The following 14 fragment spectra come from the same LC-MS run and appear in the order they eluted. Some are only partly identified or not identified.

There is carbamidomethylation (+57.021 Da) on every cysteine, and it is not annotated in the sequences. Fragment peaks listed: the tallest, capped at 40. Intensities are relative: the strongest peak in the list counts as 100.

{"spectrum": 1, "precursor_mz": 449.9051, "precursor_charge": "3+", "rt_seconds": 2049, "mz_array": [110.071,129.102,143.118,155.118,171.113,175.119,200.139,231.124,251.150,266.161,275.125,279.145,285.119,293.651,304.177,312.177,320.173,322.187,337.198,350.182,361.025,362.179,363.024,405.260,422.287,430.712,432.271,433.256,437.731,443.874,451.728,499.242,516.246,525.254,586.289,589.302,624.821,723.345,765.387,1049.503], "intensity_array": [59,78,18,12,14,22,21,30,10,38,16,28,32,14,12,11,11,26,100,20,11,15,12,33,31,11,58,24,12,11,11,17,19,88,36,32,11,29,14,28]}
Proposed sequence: VAKPTQHSTLHE
Probability correct: 0.99
Chemical formula: C58H94N18O19
Precursor mass error: -0.6 ppm
Matched intensity: 35%
From protein: Silent chromatin protein ESC1 (ESC1, Q03661)
Organism: Saccharomyces cerevisiae
Cleavage: one end was not made by the enzyme
Residues the ladder does not order: P4-Q6, S8-L10, H11-E12
Ion assignments: 525.254 -> y9²⁺, 110.071 -> immonium H, 586.289 -> y5, 285.119 -> y2, 589.302 -> y10²⁺, 723.345 -> y6, 1049.503 -> y9, 516.246 -> y9-H2O²⁺, 143.118 -> a2, 362.179 -> y6²⁺, 171.113 -> b2, 624.821 -> y11²⁺

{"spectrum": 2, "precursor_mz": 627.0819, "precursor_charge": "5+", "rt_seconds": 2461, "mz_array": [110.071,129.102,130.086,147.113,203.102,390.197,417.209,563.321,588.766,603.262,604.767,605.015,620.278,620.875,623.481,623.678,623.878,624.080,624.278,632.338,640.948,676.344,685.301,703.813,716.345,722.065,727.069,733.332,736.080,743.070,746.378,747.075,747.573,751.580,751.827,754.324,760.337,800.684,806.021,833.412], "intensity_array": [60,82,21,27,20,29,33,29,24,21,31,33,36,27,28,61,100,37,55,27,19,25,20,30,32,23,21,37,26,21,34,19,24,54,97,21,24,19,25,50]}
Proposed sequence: KTEDEIHEDTAHLM(+15.99)TTSNNN(+0.98)SNNKNEK
Probability correct: 0.65
Other possibilities: KTEDEIHEDTAHLM(+15.99)TTSN(+0.98)NNSNNKNEK, probability 0.15; KTEDEIHEDTAHLM(+15.99)TTSNN(+0.98)NSNNKNEK, probability 0.10
From protein: Shugoshin (SGO1, Q08490)
Organism: Saccharomyces cerevisiae
Ion assignments for the leading candidate: 623.878 -> precursor-NH3⁵⁺ 13C, 129.102 -> y1-H2O, 623.678 -> precursor-NH3⁵⁺, 110.071 -> immonium H, 624.278 -> precursor-NH3⁵⁺ 13C3, 833.412 -> y7, 624.080 -> precursor-NH3⁵⁺ 13C2, 733.332 -> y13²⁺, 746.378 -> y6, 417.209 -> y7²⁺, 716.345 -> b6, 703.813 -> b12²⁺, 390.197 -> y3, 623.481 -> precursor-H2O⁵⁺, 632.338 -> y5, 147.113 -> y1, 806.021 -> y21³⁺, 588.766 -> y10²⁺, 760.337 -> y20³⁺, 130.086 -> y1-NH3, 603.262 -> b5, 203.102 -> int. TT

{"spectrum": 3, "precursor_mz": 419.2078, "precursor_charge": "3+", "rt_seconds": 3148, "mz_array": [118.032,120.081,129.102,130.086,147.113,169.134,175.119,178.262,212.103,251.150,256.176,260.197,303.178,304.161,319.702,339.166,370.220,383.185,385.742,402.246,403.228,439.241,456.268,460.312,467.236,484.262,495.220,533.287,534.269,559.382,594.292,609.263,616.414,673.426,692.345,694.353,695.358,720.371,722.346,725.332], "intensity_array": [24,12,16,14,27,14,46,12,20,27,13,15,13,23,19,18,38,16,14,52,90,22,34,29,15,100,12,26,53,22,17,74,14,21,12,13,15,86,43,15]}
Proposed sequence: LHDENLMVQ(+0.98)R
Probability correct: 0.95
Chemical formula: C52H86N16O18S
Precursor mass error: -0.9 ppm
Matched intensity: 33%
From protein: Condensin complex subunit 1 (YCS4, Q06156)
Organism: Saccharomyces cerevisiae
Residues the ladder does not order: L1-H2, D3-E4
Ion assignments: 403.228 -> y3, 609.263 -> b5, 534.269 -> y4, 175.119 -> y1, 722.346 -> b6, 251.150 -> b2, 304.161 -> y2, 694.353 -> a6, 495.220 -> b4

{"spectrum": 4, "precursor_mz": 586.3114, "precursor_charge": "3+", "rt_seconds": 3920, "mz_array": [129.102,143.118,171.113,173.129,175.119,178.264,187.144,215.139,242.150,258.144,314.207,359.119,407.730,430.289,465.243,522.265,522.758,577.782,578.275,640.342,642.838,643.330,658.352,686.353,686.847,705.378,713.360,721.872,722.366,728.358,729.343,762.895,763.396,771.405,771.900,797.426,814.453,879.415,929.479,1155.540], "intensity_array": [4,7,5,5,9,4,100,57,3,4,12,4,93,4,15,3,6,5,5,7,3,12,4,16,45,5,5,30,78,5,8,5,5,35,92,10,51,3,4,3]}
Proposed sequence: TLVASIQN(+0.98)DPSAEVRR
Probability correct: 0.85
Other possibilities: TLVASIQ(+0.98)NDPSAEVRR, probability 0.10
Chemical formula: C73H125N23O27
Precursor mass error: +0.5 ppm
Matched intensity: 84%
From protein: Condensin complex subunit 3 (YCG1, Q06680)
Organism: Saccharomyces cerevisiae
Residues the ladder does not order: T1-L2, I6-Q7, P10-E13, V14-R15
Ion assignments for the leading candidate: 187.144 -> a2, 407.730 -> y7²⁺, 771.900 -> y14²⁺, 722.366 -> y13²⁺, 215.139 -> b2, 814.453 -> y7, 686.847 -> y12²⁺, 465.243 -> y8²⁺, 314.207 -> b3, 643.330 -> y11²⁺, 797.426 -> y7-NH3, 175.119 -> y1, 640.342 -> int. PSAEVR, 143.118 -> int. VA-CO, 522.758 -> y9²⁺, 578.275 -> y10-NH3²⁺, 171.113 -> int. VA, 577.782 -> y10-H2O²⁺, 713.360 -> y13-H2O²⁺, 763.396 -> y14-H2O²⁺ 13C, 762.895 -> y14-H2O²⁺, 359.119 -> int. QN(+0.98)D, 258.144 -> int. VAS, 430.289 -> y3, 929.479 -> y8, 1155.540 -> y10-NH3, 242.150 -> int. IQ

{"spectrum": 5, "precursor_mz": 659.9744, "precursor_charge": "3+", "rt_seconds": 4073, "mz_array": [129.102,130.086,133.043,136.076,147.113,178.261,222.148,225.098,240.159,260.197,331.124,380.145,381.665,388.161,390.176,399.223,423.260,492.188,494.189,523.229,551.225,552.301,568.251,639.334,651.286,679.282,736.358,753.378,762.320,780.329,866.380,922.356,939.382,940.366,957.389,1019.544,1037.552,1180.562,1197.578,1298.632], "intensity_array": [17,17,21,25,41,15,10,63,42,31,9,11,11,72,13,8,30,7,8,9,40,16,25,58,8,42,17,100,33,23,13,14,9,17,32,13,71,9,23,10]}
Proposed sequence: SHYYQTCKN(+0.98)SEYLKR
Probability correct: 0.45
Ion assignments: 388.161 -> b3, 225.098 -> b2, 679.282 -> b5, 551.225 -> b4, 762.320 -> b6-H2O, 136.076 -> immonium Y, 780.329 -> b6, 133.043 -> immonium C(cam), 940.366 -> b7, 922.356 -> b7-H2O, 381.665 -> b6-H2O²⁺, 380.145 -> int. SEY, 523.229 -> a4, 651.286 -> a5

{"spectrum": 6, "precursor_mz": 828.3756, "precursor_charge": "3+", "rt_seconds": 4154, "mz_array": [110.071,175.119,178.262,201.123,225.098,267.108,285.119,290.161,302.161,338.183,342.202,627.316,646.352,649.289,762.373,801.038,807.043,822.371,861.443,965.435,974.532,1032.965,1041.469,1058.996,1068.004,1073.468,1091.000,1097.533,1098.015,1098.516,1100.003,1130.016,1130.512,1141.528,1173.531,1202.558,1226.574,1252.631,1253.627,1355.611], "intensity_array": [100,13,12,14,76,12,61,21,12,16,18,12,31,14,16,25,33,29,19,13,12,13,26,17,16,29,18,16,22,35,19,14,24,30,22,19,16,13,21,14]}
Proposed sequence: HSISEAENM(+15.99)LEELRGQQTEHE
Probability correct: 0.90
Chemical formula: C100H159N31O41S
Precursor mass error: +0.8 ppm
Matched intensity: 68%
From protein: Structural maintenance of chromosomes protein 4 (SMC4, Q12267)
Organism: Saccharomyces cerevisiae
Cleavage: one end was not made by the enzyme
Residues the ladder does not order: S4-E5, A6-L10, L13-E19, H20-E21
Ion assignments: 110.071 -> immonium H, 225.098 -> b2, 285.119 -> y2, 1098.516 -> y19-CH4SO²⁺ 13C, 807.043 -> precursor-CH4SO³⁺, 1141.528 -> y20-CH4SO²⁺, 822.371 -> precursor-H2O³⁺, 1073.468 -> y18²⁺, 1041.469 -> y18-CH4SO²⁺, 1130.512 -> y19²⁺ 13C, 1098.015 -> y19-CH4SO²⁺, 1173.531 -> y20²⁺, 1100.003 -> b19²⁺, 1091.000 -> b19-H2O²⁺, 338.183 -> b3, 1226.574 -> y10, 1097.533 -> y9, 201.123 -> int. SI, 1130.016 -> y19²⁺, 1355.611 -> y11, 965.435 -> y16²⁺, 267.108 -> y2-H2O

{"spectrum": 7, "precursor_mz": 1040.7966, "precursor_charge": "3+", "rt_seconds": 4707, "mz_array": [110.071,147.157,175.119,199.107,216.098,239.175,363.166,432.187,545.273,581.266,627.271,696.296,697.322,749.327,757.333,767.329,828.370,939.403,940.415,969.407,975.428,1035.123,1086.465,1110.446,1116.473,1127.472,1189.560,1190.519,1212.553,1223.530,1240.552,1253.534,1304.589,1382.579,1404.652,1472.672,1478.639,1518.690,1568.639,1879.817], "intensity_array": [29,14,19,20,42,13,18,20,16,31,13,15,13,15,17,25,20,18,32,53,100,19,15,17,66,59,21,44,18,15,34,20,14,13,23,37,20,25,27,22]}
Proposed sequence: TPNYN(+0.98)AFSLEATSHNPADNANELGSQSNR
Probability correct: 0.25
Other possibilities: TPNYNAFSLEATSHN(+0.98)PADNANELGSQSNR, probability 0.20; TPN(+0.98)YNAFSLEATSHNPADNANELGSQSNR, probability 0.10
Ion assignments for the leading candidate: 1472.672 -> y14, 110.071 -> immonium H, 1404.652 -> y26²⁺, 1189.560 -> y11, 199.107 -> b2, 1035.123 -> precursor-NH3³⁺, 175.119 -> y1, 1304.589 -> y12

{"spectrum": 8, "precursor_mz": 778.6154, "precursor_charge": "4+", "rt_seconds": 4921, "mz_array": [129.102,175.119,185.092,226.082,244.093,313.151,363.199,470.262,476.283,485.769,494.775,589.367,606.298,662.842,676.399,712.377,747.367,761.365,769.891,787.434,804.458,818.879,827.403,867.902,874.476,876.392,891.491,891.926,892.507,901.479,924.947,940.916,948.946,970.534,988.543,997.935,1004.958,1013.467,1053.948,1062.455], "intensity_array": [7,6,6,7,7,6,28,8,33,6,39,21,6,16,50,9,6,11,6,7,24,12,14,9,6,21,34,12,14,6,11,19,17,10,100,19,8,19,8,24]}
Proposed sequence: KEEELIERDS(+79.97)LVDDENEPSQSLISTR
Probability correct: 0.65
Ion assignments: 988.543 -> y9, 676.399 -> y6, 494.775 -> y9²⁺, 891.491 -> y8, 476.283 -> y4, 363.199 -> y3, 804.458 -> y7, 1062.455 -> b17²⁺, 876.392 -> b14²⁺, 589.367 -> y5, 1013.467 -> b17-H3PO4²⁺, 940.916 -> b15²⁺, 997.935 -> b16²⁺, 948.946 -> b16-H3PO4²⁺, 662.842 -> b11-H3PO4²⁺, 827.403 -> b14-H3PO4²⁺, 891.926 -> b15-H3PO4²⁺, 818.879 -> b13²⁺, 761.365 -> b12²⁺, 970.534 -> y9-H2O, 712.377 -> b12-H3PO4²⁺, 1053.948 -> b17-NH3²⁺, 244.093 -> int. EN, 226.082 -> int. EN-H2O, 787.434 -> y7-NH3, 185.092 -> b3-H2O²⁺, 606.298 -> b10-H3PO4²⁺, 769.891 -> b13-H3PO4²⁺, 175.119 -> y1, 313.151 -> int. PSQ, 485.769 -> y9-H2O²⁺

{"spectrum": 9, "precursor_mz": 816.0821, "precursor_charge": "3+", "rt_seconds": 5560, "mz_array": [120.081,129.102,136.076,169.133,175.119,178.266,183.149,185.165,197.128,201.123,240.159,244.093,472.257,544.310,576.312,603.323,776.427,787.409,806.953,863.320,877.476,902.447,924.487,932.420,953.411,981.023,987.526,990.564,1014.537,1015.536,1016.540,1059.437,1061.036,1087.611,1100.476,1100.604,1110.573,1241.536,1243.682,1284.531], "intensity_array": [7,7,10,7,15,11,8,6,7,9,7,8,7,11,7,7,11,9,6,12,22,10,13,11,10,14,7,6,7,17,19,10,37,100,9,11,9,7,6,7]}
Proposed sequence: SDKCNEEPVLSVPLTSITNVSR isolated at M+1
Probability correct: 0.90
Chemical formula: C102H173N29O38S
Matched intensity: 40%
From protein: Serine/threonine-protein kinase SKM1 (SKM1, Q12469)
Organism: Saccharomyces cerevisiae
Residues the ladder does not order: S1-E7, P8-V9, L10-V12, S16-I17, T18-S21
Ion assignments: 1087.611 -> y10, 877.476 -> y8, 175.119 -> y1, 863.320 -> b7, 776.427 -> y7, 544.310 -> y10²⁺, 1059.437 -> b9, 1241.536 -> b11-H2O, 576.312 -> y5, 990.564 -> y9

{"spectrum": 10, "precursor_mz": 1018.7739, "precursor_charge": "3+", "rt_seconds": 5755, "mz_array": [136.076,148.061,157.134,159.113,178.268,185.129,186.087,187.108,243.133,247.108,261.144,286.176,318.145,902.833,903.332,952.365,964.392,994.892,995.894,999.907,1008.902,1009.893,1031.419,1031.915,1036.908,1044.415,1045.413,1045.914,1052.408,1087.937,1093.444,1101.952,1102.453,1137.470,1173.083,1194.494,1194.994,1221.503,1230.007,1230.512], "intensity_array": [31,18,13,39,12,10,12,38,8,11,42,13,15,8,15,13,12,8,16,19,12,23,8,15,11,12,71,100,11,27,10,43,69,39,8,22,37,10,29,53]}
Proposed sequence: SVVSCDIECHFHNDTGCAIANAYTALE
Probability correct: 0.90
Chemical formula: C127H192N36O46S3
Precursor mass error: +1.5 ppm
Matched intensity: 76%
Cleavage: one end was not made by the enzyme
Residues the ladder does not order: S1-V2, S4-C17, Y23-A25
Ion assignments: 1045.914 -> b18²⁺ 13C, 1045.413 -> b18²⁺, 1102.453 -> b19²⁺ 13C, 1230.512 -> b22²⁺ 13C, 1101.952 -> b19²⁺, 261.144 -> y2, 159.113 -> a2, 1137.470 -> b20²⁺, 187.108 -> b2, 1194.994 -> b21²⁺ 13C, 136.076 -> immonium Y, 1230.007 -> b22²⁺, 1009.893 -> b17²⁺, 1194.494 -> b21²⁺, 148.061 -> y1, 286.176 -> b3, 157.134 -> int. AI-CO, 186.087 -> int. AN, 1093.444 -> b19-NH3²⁺, 185.129 -> int. AI, 1221.503 -> b22-NH3²⁺, 243.133 -> y2-H2O

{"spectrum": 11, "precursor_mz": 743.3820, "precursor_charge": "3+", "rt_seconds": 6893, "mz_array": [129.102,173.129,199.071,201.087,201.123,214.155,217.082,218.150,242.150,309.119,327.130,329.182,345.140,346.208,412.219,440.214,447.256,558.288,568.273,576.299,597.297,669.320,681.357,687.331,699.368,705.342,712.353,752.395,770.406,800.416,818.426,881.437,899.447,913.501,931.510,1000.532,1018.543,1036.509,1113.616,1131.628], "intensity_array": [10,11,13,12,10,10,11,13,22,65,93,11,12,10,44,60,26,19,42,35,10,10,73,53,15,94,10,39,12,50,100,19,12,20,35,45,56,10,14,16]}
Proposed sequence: ESQIQLAES(-18.01)ELSLLEETQAK
Probability correct: 0.35
Other possibilities: ESQIQLAESE(-18.01)LSLLEETQAK, probability 0.30; ESQIQLAESELS(-18.01)LLEETQAK, probability 0.15; ESQIQLAESELSLLE(-18.01)ETQAK, probability 0.05
From protein: Structural maintenance of chromosomes protein 4 (SMC4, Q12267)
Organism: Saccharomyces cerevisiae
Ion assignments for the leading candidate: 818.426 -> y7, 705.342 -> y6, 327.130 -> b3-H2O, 681.357 -> b6-H2O, 440.214 -> b4-H2O, 1018.543 -> y9, 687.331 -> y6-H2O, 800.416 -> y7-H2O, 1000.532 -> y9-H2O, 568.273 -> b5-H2O, 752.395 -> b7-H2O, 576.299 -> y5, 931.510 -> y8, 447.256 -> y4, 242.150 -> int. QI, 913.501 -> y8-H2O, 881.437 -> b8-H2O, 558.288 -> y5-H2O, 1131.628 -> y10, 699.368 -> b6, 1113.616 -> y10-H2O, 199.071 -> b2-H2O, 218.150 -> y2, 899.447 -> b8, 201.087 -> int. AE, 770.406 -> b7, 345.140 -> b3, 329.182 -> y3-NH3, 217.082 -> b2, 346.208 -> y3, 201.123 -> y2-NH3, 214.155 -> int. QI-CO, 129.102 -> y1-H2O

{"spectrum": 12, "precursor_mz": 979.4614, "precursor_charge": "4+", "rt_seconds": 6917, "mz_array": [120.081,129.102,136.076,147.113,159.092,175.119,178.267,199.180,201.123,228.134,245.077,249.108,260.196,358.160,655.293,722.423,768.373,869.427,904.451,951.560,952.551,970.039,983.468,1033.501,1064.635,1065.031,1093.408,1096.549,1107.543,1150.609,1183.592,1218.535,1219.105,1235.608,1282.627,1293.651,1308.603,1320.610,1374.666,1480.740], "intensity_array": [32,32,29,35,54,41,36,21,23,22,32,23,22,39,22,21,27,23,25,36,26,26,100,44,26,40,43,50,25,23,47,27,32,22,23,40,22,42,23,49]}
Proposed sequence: KGDDASENM(+15.99)EPFFIEKPYFTAPTWLNTIEESYK isolated at M+1
Probability correct: 0.90
Chemical formula: C179H257N39O58S
Matched intensity: 39%
From protein: PAB1-binding protein 1 (PBP1, P53297)
Organism: Saccharomyces cerevisiae
Residues the ladder does not order: K1-E10, P11-A21, P22-T23, E29-Y32
Ion assignments: 983.468 -> y8, 159.092 -> immonium W, 1096.549 -> y9, 1480.740 -> y12, 1093.408 -> b10, 147.113 -> y1, 120.081 -> immonium F, 129.102 -> y1-H2O, 136.076 -> immonium Y, 768.373 -> y6, 1282.627 -> y10, 869.427 -> y7, 655.293 -> y5

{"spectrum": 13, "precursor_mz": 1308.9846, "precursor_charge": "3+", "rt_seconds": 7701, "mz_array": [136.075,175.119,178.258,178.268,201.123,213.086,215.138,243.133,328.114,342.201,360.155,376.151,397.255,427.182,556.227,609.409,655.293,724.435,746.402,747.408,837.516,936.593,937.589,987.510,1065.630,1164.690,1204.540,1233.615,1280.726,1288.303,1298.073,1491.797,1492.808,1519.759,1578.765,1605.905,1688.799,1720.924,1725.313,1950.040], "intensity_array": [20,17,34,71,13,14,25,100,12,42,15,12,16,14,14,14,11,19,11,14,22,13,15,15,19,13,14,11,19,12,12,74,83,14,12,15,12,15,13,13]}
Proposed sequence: IEVVDDTNPDFITADSELTQDLPDDVEVIDLVHLK isolated at M+2
Probability correct: 0.85
Chemical formula: C172H272N40O64
Matched intensity: 60%
From protein: Protein phosphatase 1 regulatory subunit SDS22 (SDS22, P36047)
Organism: Saccharomyces cerevisiae
Residues the ladder does not order: I1-E2, V4-L22, P23-D25, L31-V32, H33-K35
Ion assignments: 243.133 -> b2, 1492.808 -> y13 13C, 1491.797 -> y13, 342.201 -> b3, 215.138 -> a2, 837.516 -> y7, 1065.630 -> y9, 724.435 -> y6, 397.255 -> y3, 937.589 -> y8 13C, 360.155 -> int. PDF, 427.182 -> int. PDDV, 609.409 -> y5, 213.086 -> int. PD, 556.227 -> int. PDDVE, 936.593 -> y8, 1164.690 -> y10, 328.114 -> int. PDD, 746.402 -> y13²⁺, 655.293 -> int. PDDVEV

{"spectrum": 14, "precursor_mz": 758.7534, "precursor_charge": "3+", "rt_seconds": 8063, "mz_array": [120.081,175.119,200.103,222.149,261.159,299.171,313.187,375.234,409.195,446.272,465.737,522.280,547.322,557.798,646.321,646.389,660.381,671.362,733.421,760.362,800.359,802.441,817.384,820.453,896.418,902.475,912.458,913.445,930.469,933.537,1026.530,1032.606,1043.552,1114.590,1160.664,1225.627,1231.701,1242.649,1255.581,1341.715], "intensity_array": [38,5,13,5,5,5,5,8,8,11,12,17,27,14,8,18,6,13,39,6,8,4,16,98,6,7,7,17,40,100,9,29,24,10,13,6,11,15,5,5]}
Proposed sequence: PSFSNLNGLIAQVISSVTASLR
Probability correct: 0.99
Chemical formula: C100H168N28O32
Precursor mass error: +0.2 ppm
Matched intensity: 87%
From protein: Tubulin alpha-3 chain (TUB3, P09734)
Organism: Saccharomyces cerevisiae
Residues the ladder does not order: P1-L6, S20-L21
Ion assignments: 933.537 -> y9, 820.453 -> y8, 930.469 -> b9, 733.421 -> y7, 120.081 -> immonium F, 1032.606 -> y10, 547.322 -> y5, 1043.552 -> b10, 646.389 -> y6, 913.445 -> b9-NH3, 817.384 -> b8, 1242.649 -> b12, 200.103 -> int. AQ, 1160.664 -> y11, 446.272 -> y4, 1231.701 -> y12, 1114.590 -> b11, 1026.530 -> b10-NH3, 800.359 -> b8-NH3, 375.234 -> y3, 646.321 -> b6, 902.475 -> a9, 912.458 -> b9-H2O, 760.362 -> b7, 1225.627 -> b12-NH3, 1341.715 -> b13, 313.187 -> int. IAQ, 175.119 -> y1, 299.171 -> int. AQV, 802.441 -> y8-H2O

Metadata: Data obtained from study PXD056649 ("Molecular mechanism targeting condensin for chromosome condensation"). Origin (species): Saccharomyces cerevisiae. Protein digestion was performed with trypsin. The mass spectrometer was Orbitrap Fusion Lumos.